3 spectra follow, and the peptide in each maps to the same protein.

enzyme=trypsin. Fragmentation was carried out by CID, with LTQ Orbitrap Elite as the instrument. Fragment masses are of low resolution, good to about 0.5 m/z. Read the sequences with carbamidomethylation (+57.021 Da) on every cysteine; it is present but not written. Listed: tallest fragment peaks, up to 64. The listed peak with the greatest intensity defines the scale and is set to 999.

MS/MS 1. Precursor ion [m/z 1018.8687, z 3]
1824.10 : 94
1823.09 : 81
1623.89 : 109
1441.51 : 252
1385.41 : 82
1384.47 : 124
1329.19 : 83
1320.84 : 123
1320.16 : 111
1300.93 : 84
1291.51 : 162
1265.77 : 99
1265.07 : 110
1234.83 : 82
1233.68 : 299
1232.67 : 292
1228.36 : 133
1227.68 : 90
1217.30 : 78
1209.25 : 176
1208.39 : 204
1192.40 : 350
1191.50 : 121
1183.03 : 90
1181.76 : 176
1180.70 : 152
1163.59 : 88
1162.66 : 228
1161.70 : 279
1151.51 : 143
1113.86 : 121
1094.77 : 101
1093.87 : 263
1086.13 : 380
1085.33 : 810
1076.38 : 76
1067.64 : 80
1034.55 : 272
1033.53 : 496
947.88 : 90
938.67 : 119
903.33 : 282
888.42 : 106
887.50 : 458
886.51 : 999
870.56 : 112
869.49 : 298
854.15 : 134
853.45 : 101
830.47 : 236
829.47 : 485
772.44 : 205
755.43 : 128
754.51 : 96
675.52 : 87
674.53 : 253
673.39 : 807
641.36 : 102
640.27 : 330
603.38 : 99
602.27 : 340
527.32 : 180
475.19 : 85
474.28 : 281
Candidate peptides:
1. ALDVGAINDPTLNQSLTVAQFGGVAQGELR | 99%
Peak labels:
1824.10 : 94 "b18+i"
1823.09 : 81 "b18"
1623.89 : 109 "none"
1441.51 : 252 "none"
1385.41 : 82 "none"
1384.47 : 124 "b28^2"
1329.19 : 83 "y26^2"
1320.84 : 123 "none"
1320.16 : 111 "none"
1300.93 : 84 "none"
1291.51 : 162 "none"
1265.77 : 99 "none"
1265.07 : 110 "y24^2"
1234.83 : 82 "none"
1233.68 : 299 "none"
1232.67 : 292 "y12"
1228.36 : 133 "none"
1227.68 : 90 "none"
1217.30 : 78 "none"
1209.25 : 176 "none"
1208.39 : 204 "y23^2"
1192.40 : 350 "none"
1191.50 : 121 "b24^2"
1183.03 : 90 "none"
1181.76 : 176 "none"
1180.70 : 152 "b12"
1163.59 : 88 "none"
1162.66 : 228 "none"
1161.70 : 279 "y11"
1151.51 : 143 "y22^2"
1113.86 : 121 "b22^2"
1094.77 : 101 "none"
1093.87 : 263 "y21^2"
1086.13 : 380 "none"
1085.33 : 810 "b21^2"
1076.38 : 76 "none"
1067.64 : 80 "b11"
1034.55 : 272 "y10+i"
1033.53 : 496 "y10"
947.88 : 90 "none"
938.67 : 119 "none"
903.33 : 282 "none"
888.42 : 106 "none"
887.50 : 458 "y9+i"
886.51 : 999 "y9"
870.56 : 112 "b9+i"
869.49 : 298 "b9"
854.15 : 134 "none"
853.45 : 101 "b17-H2O^2"
830.47 : 236 "y8+i"
829.47 : 485 "y8"
772.44 : 205 "y7"
755.43 : 128 "b15^2 or y7-NH3"
754.51 : 96 "b8"
675.52 : 87 "none"
674.53 : 253 "y6+i"
673.39 : 807 "y6"
641.36 : 102 "b7+i"
640.27 : 330 "b7"
603.38 : 99 "y5+i"
602.27 : 340 "y5"
527.32 : 180 "b6"
475.19 : 85 "y4+i"
474.28 : 281 "y4"

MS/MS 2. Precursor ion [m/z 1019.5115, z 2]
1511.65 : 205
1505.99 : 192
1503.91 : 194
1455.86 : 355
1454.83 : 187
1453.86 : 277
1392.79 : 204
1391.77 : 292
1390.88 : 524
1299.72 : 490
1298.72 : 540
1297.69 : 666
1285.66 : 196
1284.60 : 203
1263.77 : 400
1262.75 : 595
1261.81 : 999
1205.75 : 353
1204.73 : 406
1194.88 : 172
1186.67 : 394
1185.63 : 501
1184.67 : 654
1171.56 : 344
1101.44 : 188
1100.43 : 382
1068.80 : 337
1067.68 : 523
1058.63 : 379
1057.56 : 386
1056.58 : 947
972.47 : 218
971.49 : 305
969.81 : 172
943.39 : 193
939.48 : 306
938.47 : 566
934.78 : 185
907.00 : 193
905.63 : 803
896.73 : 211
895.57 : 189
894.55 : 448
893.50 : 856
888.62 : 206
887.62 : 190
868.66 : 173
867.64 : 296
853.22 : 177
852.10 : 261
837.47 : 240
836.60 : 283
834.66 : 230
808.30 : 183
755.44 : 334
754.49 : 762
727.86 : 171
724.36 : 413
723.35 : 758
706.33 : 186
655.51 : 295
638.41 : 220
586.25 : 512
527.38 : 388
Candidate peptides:
1. LDNNQGVLQYGLHFTYR | 99%
Peak labels:
1511.65 : 205 "none"
1505.99 : 192 "none"
1503.91 : 194 "none"
1455.86 : 355 "none"
1454.83 : 187 "y12+i"
1453.86 : 277 "y12"
1392.79 : 204 "none"
1391.77 : 292 "none"
1390.88 : 524 "none"
1299.72 : 490 "none"
1298.72 : 540 "y10+i"
1297.69 : 666 "y10"
1285.66 : 196 "none"
1284.60 : 203 "none"
1263.77 : 400 "none"
1262.75 : 595 "none"
1261.81 : 999 "none"
1205.75 : 353 "none"
1204.73 : 406 "none"
1194.88 : 172 "none"
1186.67 : 394 "none"
1185.63 : 501 "y9+i"
1184.67 : 654 "y9"
1171.56 : 344 "none"
1101.44 : 188 "none"
1100.43 : 382 "none"
1068.80 : 337 "none"
1067.68 : 523 "none"
1058.63 : 379 "none"
1057.56 : 386 "y8+i"
1056.58 : 947 "y8"
972.47 : 218 "none"
971.49 : 305 "none"
969.81 : 172 "none"
943.39 : 193 "none"
939.48 : 306 "none"
938.47 : 566 "none"
934.78 : 185 "none"
907.00 : 193 "none"
905.63 : 803 "y15^2"
896.73 : 211 "none"
895.57 : 189 "none"
894.55 : 448 "y7+i"
893.50 : 856 "y7"
888.62 : 206 "none"
887.62 : 190 "none"
868.66 : 173 "none"
867.64 : 296 "none"
853.22 : 177 "none"
852.10 : 261 "none"
837.47 : 240 "none"
836.60 : 283 "y6 or b8-H2O"
834.66 : 230 "none"
808.30 : 183 "none"
755.44 : 334 "none"
754.49 : 762 "none"
727.86 : 171 "y12^2"
724.36 : 413 "y5+i"
723.35 : 758 "y5"
706.33 : 186 "y5-NH3"
655.51 : 295 "none"
638.41 : 220 "none"
586.25 : 512 "y4"
527.38 : 388 "none"

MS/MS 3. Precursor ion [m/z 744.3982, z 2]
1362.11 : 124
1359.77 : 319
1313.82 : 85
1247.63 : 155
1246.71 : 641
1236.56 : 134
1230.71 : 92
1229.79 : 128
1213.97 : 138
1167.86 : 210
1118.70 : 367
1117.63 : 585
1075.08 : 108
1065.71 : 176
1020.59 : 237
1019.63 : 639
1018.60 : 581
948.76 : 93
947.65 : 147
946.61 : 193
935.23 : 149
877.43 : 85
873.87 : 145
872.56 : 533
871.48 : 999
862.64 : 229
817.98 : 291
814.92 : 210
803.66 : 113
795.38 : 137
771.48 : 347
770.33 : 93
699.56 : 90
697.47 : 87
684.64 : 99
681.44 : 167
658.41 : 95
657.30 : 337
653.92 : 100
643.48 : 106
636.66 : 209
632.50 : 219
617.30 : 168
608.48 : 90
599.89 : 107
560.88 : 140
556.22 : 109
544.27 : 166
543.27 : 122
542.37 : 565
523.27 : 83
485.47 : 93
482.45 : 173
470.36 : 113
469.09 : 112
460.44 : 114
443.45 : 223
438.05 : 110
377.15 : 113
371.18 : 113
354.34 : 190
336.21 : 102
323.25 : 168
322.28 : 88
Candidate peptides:
1. KLEVFTLDGYFR | 99%
Peak labels:
1362.11 : 124 "none"
1359.77 : 319 "y11"
1313.82 : 85 "b11"
1247.63 : 155 "y10+i"
1246.71 : 641 "y10"
1236.56 : 134 "none"
1230.71 : 92 "none"
1229.79 : 128 "none"
1213.97 : 138 "none"
1167.86 : 210 "none"
1118.70 : 367 "y9+i"
1117.63 : 585 "y9"
1075.08 : 108 "none"
1065.71 : 176 "none"
1020.59 : 237 "none"
1019.63 : 639 "none"
1018.60 : 581 "y8"
948.76 : 93 "none"
947.65 : 147 "b8+i"
946.61 : 193 "b8"
935.23 : 149 "none"
877.43 : 85 "none"
873.87 : 145 "none"
872.56 : 533 "y7+i"
871.48 : 999 "y7"
862.64 : 229 "none"
817.98 : 291 "none"
814.92 : 210 "none"
803.66 : 113 "none"
795.38 : 137 "none"
771.48 : 347 "none"
770.33 : 93 "y6"
699.56 : 90 "none"
697.47 : 87 "none"
684.64 : 99 "none"
681.44 : 167 "none"
658.41 : 95 "y5+i"
657.30 : 337 "y5"
653.92 : 100 "none"
643.48 : 106 "none"
636.66 : 209 "none"
632.50 : 219 "none"
617.30 : 168 "b5"
608.48 : 90 "none"
599.89 : 107 "none"
560.88 : 140 "none"
556.22 : 109 "none"
544.27 : 166 "none"
543.27 : 122 "y4+i"
542.37 : 565 "y4"
523.27 : 83 "none"
485.47 : 93 "none"
482.45 : 173 "none"
470.36 : 113 "b4"
469.09 : 112 "none"
460.44 : 114 "none"
443.45 : 223 "none"
438.05 : 110 "none"
377.15 : 113 "none"
371.18 : 113 "b3"
354.34 : 190 "b3-NH3"
336.21 : 102 "none"
323.25 : 168 "none"
322.28 : 88 "y2"

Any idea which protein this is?
TIGR04551 family protein (MXAN_5931, Q1CZV5, Myxococcus xanthus).

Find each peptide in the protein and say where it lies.
KLEVFTLDGYFR (168-179), LDNNQGVLQYGLHFTYR (388-404), ALDVGAINDPTLNQSLTVAQFGGVAQGELR (460-489).

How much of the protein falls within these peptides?
Of the 671 residues in the protein, the peptides cover 59, or 9%.